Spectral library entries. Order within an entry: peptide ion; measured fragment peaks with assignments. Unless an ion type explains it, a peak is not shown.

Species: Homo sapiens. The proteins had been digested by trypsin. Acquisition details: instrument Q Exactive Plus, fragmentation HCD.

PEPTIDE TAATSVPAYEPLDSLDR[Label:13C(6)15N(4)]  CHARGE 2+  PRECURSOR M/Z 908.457
173.092 89 b2
185.127 56 y1
226.118 27 b3-H2O
244.130 85 b3
327.168 35 b4-H2O
345.179 32 b4
414.199 92 b5-H2O
500.271 90 y4
513.269 91 b6-H2O
643.321 35 y11 2+
825.435 115 y7
954.476 39 y8
1117.540 45 y9
1188.584 24 y10
1267.619 32 y11-H2O
1285.632 999 y11
1384.706 41 y12
1471.730 48 y13
ID confidence: secure, 99%

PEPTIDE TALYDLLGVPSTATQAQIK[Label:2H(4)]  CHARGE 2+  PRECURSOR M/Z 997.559
157.134 61 int AL-CO
173.092 112 b2
185.129 97 int AL
286.176 125 b3
385.206 121 int VPST
392.183 118 int LYD
463.219 43 int ALYD
463.316 64 y4
546.256 105 b5-H2O
564.267 81 b5
659.340 92 b6-H2O
677.349 67 b6
692.426 63 y6
829.448 47 b8-H2O
847.458 54 b8
1048.595 999 y10
1147.658 85 y11
1204.685 340 y12
1317.768 130 y13
ID confidence: secure, 99%

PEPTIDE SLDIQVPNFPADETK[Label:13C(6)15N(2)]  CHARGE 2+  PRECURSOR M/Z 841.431
173.129 185 a2
200.139 40 int QV-CO
201.124 294 b2
212.104 46 int PN
228.135 43 int QV
229.118 88 int LD
242.150 107 int IQ
316.151 564 b3
357.177 123 int DIQ
359.172 58 int PNF
401.240 106 a4
411.226 40 b4-H2O
413.166 40 int PADE
429.236 104 b4
539.286 41 b5-H2O
557.295 91 b5
642.289 63 int PNFPAD
650.325 34 y6-H2O
656.364 64 b6
668.335 379 y6
815.404 123 y7
929.446 52 y8
1008.491 44 y9-H2O
1009.481 59 y9-NH3
1026.500 999 y9
1125.567 179 y10
1236.604 88 y11-NH3
1253.626 49 y11
1279.624 46 b12-H2O
ID confidence: secure, 99%

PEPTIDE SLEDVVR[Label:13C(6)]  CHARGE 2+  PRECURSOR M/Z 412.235
102.055 41 E immonium
173.129 999 a2
181.139 141 y1
201.124 141 b2
245.077 32 int ED
263.182 41 y2-NH3
280.207 46 y2
344.145 35 int EDV
379.277 161 y3
494.303 224 y4
605.335 79 y5-H2O
623.346 703 y5
625.319 320 b6-H2O
ID confidence: secure, 99%

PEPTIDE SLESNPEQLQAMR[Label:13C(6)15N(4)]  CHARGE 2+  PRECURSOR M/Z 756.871
173.129 492 a2
185.127 59 y1
199.072 61 int ES-H2O
201.124 342 b2
202.083 34 int SN
217.083 42 int ES
312.158 35 b3-H2O
316.170 46 y2
330.167 96 b3
355.160 63 int PEQ
387.206 92 y3
399.190 40 b4-H2O
483.243 35 y8-NH3 2+
491.754 131 y8 2+
515.266 113 y4
628.347 104 y5
885.446 72 y7
982.503 999 y8
1096.542 135 y9
1183.580 250 y10
1312.622 121 y11
ID confidence: secure, 99%